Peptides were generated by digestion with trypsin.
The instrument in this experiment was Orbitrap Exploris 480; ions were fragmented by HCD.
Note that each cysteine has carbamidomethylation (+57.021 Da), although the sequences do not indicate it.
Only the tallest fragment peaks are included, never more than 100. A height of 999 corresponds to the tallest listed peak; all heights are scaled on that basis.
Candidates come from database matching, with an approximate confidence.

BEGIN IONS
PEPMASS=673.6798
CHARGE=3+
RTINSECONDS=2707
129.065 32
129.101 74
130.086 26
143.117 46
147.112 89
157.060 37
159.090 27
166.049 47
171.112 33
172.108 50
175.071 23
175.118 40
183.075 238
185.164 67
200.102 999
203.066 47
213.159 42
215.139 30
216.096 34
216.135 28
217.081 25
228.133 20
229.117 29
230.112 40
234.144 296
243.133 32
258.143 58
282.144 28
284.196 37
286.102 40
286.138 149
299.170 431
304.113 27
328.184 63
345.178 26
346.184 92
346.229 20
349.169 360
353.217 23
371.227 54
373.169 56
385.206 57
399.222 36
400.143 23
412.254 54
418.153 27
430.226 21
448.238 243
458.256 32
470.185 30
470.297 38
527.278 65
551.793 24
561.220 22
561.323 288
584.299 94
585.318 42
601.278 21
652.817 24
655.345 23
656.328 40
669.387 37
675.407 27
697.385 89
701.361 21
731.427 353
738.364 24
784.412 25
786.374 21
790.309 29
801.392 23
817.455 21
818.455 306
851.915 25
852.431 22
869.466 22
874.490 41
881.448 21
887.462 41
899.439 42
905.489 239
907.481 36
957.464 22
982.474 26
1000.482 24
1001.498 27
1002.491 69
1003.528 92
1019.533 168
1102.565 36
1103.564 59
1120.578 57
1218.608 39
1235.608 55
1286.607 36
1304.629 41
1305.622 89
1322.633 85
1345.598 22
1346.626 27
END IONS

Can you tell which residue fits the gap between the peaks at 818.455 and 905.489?
The step is 87.034; serine (S) has residue mass 87.032 and matches it.

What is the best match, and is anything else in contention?
AQVLN[Deamidated]GLSDTNSSGLLVDSK - 0.99

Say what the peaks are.
200.10: b2+, 299.17: b3+, 349.17: y3+, 731.43: y7+, 818.46: y8+, 234.14: y2+, 561.32: y5+, 448.24: y4+, 905.49: y9+, 183.08: b2-NH3+, 1019.53: y10+, 286.14: LN[Deamidated]G internal, 584.30: b6+, 1305.62: y13-NH3+, 697.39: b7+, 147.11: y1+, 1322.63: y13+, 129.10: y1-H2O+, 1002.49: y10-NH3+, 185.16: VL-CO internal, 527.28: b5+, 328.18: VLN[Deamidated] internal, 1103.56: y11-NH3+, 258.14: GLS internal, 1120.58: y11+, 385.21: VLN[Deamidated]G internal, 373.17: N[Deamidated]GLS internal, 1235.61: y12+, 371.23: SGLL internal, 412.25: b4+, 172.11: a2+, 203.07: SD internal, 143.12: GL-CO internal, 899.44: b9+, 213.16: VL internal, 1304.63: y13-H2O+, 286.10: SDT-H2O internal, 284.20: GLL internal, 157.06: SS-H2O internal, 669.39: a7+, 1102.57: y11-H2O+, 399.22: LN[Deamidated]GL internal, 216.10: TN internal, 171.11: GL internal, 229.12: LN[Deamidated] internal, 216.14: y2-H2O+, 282.14: b3-NH3+, 418.15: SDTN internal, 304.11: SDT internal, 130.09: y1-NH3+, 345.18: SSGL internal, 982.47: b10-H2O+, 217.08: DT internal, 784.41: b8+, 851.92: y17-H2O++, 551.79: y11-H2O++, 738.36: y15-NH3++, 1000.48: b10+, 652.82: y13-H2O++, 175.07: SS internal, 1345.60: b14+, 430.23: y4-H2O+, 228.13: QV internal

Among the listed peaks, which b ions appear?
b2, b3, b4, b5, b6, b7, b8, b9, b10 and b14.

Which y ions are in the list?
y1, y2, y3, y4, y5, y7, y8, y9, y10, y11, y12 and y13.